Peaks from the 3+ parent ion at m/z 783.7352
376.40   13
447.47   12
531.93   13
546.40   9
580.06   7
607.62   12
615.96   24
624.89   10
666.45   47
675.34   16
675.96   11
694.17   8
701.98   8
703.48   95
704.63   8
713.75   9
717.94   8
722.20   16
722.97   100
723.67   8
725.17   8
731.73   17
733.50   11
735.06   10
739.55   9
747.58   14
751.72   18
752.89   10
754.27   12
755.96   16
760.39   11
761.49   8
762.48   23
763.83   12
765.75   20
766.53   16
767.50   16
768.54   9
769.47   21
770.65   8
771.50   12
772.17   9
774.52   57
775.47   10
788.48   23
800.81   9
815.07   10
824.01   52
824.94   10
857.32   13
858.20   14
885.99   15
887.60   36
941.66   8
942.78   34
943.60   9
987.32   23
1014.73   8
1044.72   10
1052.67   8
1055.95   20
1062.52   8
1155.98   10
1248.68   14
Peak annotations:
703.48 → y6
774.52 → y7 +A
887.60 → y8 +I
733.50 → b4
1062.52 → b7 +NNT
1248.68 → b8 +W
675.34 → b9²⁺ +T
788.48 → b11²⁺ +LI
824.01 → b12²⁺ +A
1052.67 → b16²⁺
666.45 → b9-H2O²⁺
722.97 → b10-H2O²⁺
815.07 → b12-H2O²⁺
704.63 → y6 iso1
775.47 → y7 iso1
Matches: {"(tmt)-YNPENNTWTLIAPM(ox)NVAR": "90%"}
PTMs: a TMT 6/10/11-plex tag on the N-terminus and oxidation on M14
Chemical formula: C101[13C]4H162N27[15N]O31S
Calculated mass: 2348.1786 Da
Precursor error: +2.2 ppm
Share of listed intensity explained: 44%
Cleavages seen: 8 of 17
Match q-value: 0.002
Source protein: Influenza virus NS1A-binding protein homolog (Ivns1abp, Q920Q8)
Taxon: Mus musculus
Order not shown by the fragments: Y1-E4, N5-T7, P13-V16, A17-R18

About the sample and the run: The analysed material came from Mus musculus. Experimental condition: strain: Diversity Outbred; material: heart; mixed in run: 10 mice of ages 6, 12 and 18 months, both sexes. Peptides were produced with trypsin as the protease. The instrument was Orbitrap Fusion, and the fragmentation method was CID. Fragments were measured at unit resolution, so match them within 0.5 m/z.